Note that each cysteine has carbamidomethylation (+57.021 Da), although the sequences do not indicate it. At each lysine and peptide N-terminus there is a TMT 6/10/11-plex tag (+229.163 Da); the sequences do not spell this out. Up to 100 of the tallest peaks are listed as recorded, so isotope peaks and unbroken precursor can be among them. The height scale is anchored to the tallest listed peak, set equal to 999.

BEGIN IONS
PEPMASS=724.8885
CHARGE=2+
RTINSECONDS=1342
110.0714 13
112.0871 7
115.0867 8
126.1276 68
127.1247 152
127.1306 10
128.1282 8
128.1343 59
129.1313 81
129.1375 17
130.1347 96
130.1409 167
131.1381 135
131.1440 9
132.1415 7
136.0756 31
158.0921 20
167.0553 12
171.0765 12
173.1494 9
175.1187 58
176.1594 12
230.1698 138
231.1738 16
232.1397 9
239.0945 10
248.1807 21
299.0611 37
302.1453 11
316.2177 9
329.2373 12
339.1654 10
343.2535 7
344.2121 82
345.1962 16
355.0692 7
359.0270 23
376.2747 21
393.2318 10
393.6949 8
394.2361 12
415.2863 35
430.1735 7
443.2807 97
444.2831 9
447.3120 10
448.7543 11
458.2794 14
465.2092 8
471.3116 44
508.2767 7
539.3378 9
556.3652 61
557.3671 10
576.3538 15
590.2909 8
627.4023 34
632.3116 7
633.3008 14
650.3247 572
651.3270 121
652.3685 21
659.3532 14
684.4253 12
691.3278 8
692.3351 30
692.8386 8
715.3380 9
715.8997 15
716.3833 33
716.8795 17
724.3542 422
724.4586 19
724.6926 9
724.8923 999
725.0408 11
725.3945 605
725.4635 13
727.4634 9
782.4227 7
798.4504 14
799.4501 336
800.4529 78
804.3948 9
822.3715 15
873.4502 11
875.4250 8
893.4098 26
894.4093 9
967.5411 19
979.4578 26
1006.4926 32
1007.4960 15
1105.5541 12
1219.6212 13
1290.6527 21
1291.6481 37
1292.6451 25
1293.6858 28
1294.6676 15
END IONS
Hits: no reliable match

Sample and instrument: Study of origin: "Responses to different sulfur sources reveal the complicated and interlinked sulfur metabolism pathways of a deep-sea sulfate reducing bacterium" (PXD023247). Biological source: Oceanidesulfovibrio marinus. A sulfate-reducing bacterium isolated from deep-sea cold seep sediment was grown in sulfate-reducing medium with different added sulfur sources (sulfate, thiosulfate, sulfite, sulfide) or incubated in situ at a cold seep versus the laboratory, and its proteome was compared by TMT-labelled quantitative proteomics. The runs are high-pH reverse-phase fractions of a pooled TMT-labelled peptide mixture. Sample conditions: run type: fraction series; strain: CS1; material: cells. Digestion enzyme: trypsin. Spectra were recorded on Q Exactive Plus using HCD fragmentation.